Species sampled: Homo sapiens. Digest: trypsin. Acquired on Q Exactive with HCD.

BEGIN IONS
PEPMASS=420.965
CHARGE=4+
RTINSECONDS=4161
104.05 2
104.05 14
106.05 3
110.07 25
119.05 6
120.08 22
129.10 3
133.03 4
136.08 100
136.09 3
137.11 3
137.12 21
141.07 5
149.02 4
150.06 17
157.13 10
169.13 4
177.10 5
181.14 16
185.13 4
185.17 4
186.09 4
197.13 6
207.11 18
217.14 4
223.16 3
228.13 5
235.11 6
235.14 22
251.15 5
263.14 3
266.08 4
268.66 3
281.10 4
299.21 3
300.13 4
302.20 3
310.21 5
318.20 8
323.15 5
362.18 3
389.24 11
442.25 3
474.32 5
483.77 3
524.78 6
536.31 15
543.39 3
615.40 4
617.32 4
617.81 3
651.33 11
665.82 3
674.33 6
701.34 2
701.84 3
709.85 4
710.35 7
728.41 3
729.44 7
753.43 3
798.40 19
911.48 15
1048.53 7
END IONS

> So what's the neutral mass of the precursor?
The neutral mass is 1679.831 Da, from (m/z − 1.00728) × 4.

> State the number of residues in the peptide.
14 residues.

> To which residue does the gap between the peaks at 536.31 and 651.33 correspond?
Subtraction gives 115.02, which matches the residue mass of aspartate (D) (115.03).

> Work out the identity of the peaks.
181.14 (y1+) | 318.20 (y2+) | 389.24 (y3+) | 536.31 (y4+) | 268.66 (y4++) | 651.33 (y5+) | 798.40 (y6+) | 911.48 (y7+) | 1048.53 (y8+) | 524.78 (y8++) | 617.32 (y10++) | 674.33 (y11++) | 709.85 (y12++) | 263.14 (b2+) | 665.82 (y11-NH3++) | 701.34 (y12-NH3++) | 235.14 (a2+) | 186.09 (internal-AN) | 207.11 (internal-YA-CO) | 223.16 (internal-HL-CO) | 235.11 (internal-YA) | 251.15 (internal-HL) | 300.13 (internal-NGQ) | 323.15 (internal-GQH) | 110.07 (Imm-H) | 120.08 (Imm-F) | 136.08 (Imm-Y) | 701.84 (y12-NH3++ M+1) | 710.35 (y12++ M+1)

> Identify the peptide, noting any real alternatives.
VYANGQHLFDFAHR[Label:13C(6)]
ID confidence: 99%